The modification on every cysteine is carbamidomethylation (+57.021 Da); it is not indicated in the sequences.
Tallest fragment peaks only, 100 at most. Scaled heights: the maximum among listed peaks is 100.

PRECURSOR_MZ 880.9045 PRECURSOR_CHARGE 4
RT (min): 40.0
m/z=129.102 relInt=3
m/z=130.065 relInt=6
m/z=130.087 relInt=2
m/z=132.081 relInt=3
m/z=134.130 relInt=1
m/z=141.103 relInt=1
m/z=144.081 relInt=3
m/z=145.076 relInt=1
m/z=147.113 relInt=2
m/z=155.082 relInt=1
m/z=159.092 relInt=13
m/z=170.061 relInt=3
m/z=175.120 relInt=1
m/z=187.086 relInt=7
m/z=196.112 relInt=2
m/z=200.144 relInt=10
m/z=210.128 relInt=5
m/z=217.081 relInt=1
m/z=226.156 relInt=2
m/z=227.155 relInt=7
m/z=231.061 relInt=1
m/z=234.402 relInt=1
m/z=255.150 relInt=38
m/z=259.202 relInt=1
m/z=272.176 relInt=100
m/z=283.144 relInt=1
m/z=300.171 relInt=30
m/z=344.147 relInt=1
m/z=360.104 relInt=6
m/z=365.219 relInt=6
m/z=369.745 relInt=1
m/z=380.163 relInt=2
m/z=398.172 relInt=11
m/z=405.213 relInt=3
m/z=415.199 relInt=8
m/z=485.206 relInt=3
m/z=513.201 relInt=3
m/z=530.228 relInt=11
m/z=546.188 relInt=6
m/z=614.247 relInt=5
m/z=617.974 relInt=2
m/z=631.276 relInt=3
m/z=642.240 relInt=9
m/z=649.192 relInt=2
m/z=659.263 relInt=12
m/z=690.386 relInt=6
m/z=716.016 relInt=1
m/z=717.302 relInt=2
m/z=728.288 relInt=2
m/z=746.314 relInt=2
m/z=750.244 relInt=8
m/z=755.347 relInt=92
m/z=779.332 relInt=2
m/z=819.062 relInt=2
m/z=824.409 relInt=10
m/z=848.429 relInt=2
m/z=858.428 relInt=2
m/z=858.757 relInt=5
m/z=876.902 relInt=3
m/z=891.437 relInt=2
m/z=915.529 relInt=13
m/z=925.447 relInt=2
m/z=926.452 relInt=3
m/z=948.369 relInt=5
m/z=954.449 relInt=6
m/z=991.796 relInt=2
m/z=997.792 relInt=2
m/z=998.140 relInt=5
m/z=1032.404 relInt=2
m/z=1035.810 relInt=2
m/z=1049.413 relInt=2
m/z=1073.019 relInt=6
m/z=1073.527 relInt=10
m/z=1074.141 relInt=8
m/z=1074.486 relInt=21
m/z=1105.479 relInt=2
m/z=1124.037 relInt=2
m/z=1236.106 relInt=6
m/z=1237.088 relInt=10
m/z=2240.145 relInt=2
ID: WIDDESSDTPGATPEHSHEDNGNLPKPVEAFK isolated at M+1 - 65% / WIDDESSDTPGATPEHSHEDN(+0.98)GNLPKPVEAFK - 20%
From protein: Archaemetzincin-2 (AMZ2, Q86W34)
Residues: 314-345
Species: Homo sapiens
Marked peaks for the first candidate:
  129.102 y_1-H2O
  130.087 y_1-NH3
  147.113 y_1
  155.082 internal PG
  159.092 Imm-W
  217.081 internal ES
  226.156 internal PK
  231.061 internal DD
  272.176 a_2
  300.171 b_2
  344.147 internal IDD
  360.104 internal DDE
  365.219 y_3
  415.199 b_3
  530.228 b_4
  631.276 a_5
  659.263 b_5
  690.386 y_6
  717.302 internal PEHSHE
  728.288 b_6-H2O
  746.314 b_6
  824.409 y_23+++
  891.437 y_16++
  915.529 y_8
  925.447 y_26+++
  948.369 b_8
  954.449 y_27+++
  1035.810 y_29+++
  1049.413 b_9
  1073.019 y_19++
  1073.527 y_19++ isotope
  1074.141 y_30+++
  1236.106 y_23++

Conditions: Organism(s): Homo sapiens. Enzymatic digestion was performed using trypsin. Fragmentation used: HCD.